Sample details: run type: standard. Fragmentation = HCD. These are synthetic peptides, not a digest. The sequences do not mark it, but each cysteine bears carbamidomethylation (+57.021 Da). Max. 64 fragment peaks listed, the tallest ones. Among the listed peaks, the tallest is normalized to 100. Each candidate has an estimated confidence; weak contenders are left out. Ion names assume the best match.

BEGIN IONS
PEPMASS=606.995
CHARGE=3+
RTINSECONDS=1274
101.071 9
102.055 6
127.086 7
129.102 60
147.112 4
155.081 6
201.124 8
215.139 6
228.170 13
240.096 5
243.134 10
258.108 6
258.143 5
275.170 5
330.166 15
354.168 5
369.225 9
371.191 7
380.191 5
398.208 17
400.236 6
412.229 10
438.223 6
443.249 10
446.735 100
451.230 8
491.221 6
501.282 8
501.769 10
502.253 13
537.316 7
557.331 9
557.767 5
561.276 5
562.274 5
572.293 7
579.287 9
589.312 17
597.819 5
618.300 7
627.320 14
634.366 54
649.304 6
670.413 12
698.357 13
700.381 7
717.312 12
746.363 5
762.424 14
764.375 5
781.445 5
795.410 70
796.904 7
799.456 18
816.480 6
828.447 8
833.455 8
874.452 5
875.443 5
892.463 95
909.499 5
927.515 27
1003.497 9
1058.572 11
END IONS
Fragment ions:
101.071 immonium Q
102.055 immonium E
129.102 y1-H2O
147.112 y1
201.124 SL internal
215.139 LE-CO internal
228.170 b2
240.096 EQ-H2O internal
243.134 LE internal
258.108 EQ internal
258.143 y2-NH3
275.170 y2
330.166 SLE internal
371.191 LEQ internal
398.208 y7^2
400.236 b7^2
412.229 y3
438.223 y8-NH3^2
443.249 SLEL internal
446.735 y8^2
502.253 y9-NH3^2
557.331 b5
618.300 PPASQH internal
627.320 y5
649.304 PASQHQ internal
670.413 b6
698.357 y6
781.445 b7-H2O
795.410 y7
799.456 b7
874.452 y8-H2O
875.443 y8-NH3
892.463 y8
909.499 b8-H2O
927.515 b8
1003.497 y9-NH3
Best candidate: VKSLELEQPPASQHQK
Certainty: firm, 99%
Molecular formula: C79H131N23O26; Calculated monoisotopic mass: 1817.9636 Da; Intensity explained: 70%; Backbone bonds with an ion: 11 of 15; Order taken from the database: V1-K2, S3-E5, S12-Q13